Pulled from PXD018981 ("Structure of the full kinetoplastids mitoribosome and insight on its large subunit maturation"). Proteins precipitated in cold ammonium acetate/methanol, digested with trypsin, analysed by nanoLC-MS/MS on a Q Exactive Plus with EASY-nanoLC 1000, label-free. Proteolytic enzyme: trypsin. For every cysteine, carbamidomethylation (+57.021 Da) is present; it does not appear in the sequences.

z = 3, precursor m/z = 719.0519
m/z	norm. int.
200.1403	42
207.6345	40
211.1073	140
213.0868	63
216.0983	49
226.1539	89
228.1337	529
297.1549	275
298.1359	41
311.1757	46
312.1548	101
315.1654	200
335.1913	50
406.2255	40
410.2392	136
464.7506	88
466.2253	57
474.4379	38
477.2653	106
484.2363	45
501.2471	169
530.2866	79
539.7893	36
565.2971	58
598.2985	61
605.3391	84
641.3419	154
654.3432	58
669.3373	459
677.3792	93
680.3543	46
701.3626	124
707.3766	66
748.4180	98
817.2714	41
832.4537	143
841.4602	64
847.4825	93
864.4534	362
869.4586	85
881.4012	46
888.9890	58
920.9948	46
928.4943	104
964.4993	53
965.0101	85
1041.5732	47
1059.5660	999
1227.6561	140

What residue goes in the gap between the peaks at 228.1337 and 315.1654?
Peak-to-peak difference 87.0317; matches serine (S), residue mass 87.0320.

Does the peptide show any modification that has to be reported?
Yes, it has oxidation on M8.

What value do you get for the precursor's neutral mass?
2154.134 Da; that is (m/z − 1.00728) times 3.

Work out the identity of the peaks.
y3 +TSK at 335.1913; y4 +A at 406.2255; y5 +A at 477.2653; y7 +TV at 677.3792; y8 +A at 748.4180; y9 +V at 847.4825; y11 +PD at 1059.5660; y11++ at 530.2866; y13 +PA at 1227.6561; y17++ at 864.4534; y18++ +I at 920.9948; y19++ +S at 964.4993; b2 +VQ at 228.1337; b3 +S at 315.1654; b8 at 928.4943; b8++ at 464.7506; y17-CH4SO++ at 832.4537; y18-CH4SO++ at 888.9890; b2-NH3 at 211.1073; b3-H2O at 297.1549; b3-NH3 at 298.1359; b4-H2O at 410.2392; b10-H2O++ at 539.7893; a2 at 200.1403; internal PD at 213.0868; internal QS at 216.0983; internal PK at 226.1539; internal PDV at 312.1548; internal PDVAT at 484.2363; internal PKQM(+15.99) at 501.2471; internal PKQM(+15.99)P at 598.2985; internal PKQM(+15.99)PA at 669.3373

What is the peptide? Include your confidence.
* VQSIPKQM(+15.99)PAPDVATVAATSK - secure, 99%

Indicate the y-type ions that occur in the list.
y3, y4, y5, y7, y8, y9, y11, y13, y17, y18 and y19.

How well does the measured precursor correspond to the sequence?
Calc. m/z 719.0524, error -0.7 ppm.

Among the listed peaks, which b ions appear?
b2, b3 and b8.

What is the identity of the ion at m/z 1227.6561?
The peak at m/z 1227.6561 belongs to y13, i.e. the last 13 residues (PAPDVATVAATSK), charge 1+.